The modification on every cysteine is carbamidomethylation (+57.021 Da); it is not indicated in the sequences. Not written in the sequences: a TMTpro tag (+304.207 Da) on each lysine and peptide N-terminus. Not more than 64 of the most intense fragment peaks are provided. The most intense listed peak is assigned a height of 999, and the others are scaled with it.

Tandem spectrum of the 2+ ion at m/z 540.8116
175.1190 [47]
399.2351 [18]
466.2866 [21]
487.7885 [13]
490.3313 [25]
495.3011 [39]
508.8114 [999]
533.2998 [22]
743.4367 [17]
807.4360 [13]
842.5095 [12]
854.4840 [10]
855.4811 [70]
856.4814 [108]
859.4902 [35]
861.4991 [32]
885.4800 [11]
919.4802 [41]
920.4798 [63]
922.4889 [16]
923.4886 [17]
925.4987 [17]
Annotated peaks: y1 +R 175.1190; b5 807.4360; b5-CH4SO 743.4367; b6-CH4SO 842.5095; prec-CH4SO²⁺ 508.8114
Peptide candidates: {"GM[+15.9949]VQAVR": "90%"}
Theoretical neutral mass: 1079.6082 Da | Intensity explained: 66% | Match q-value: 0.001 | Observed mass: 1079.609 Da | Residues the ladder does not order: G1-A5

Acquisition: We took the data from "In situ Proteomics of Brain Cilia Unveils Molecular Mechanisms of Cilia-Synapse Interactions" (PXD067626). Sample from Mus musculus. Sample details: extract: streptavidin-enriched biotinylated proteins; fraction: fraction 8. The sample was digested using trypsin. The peptide ions were fragmented by HCD.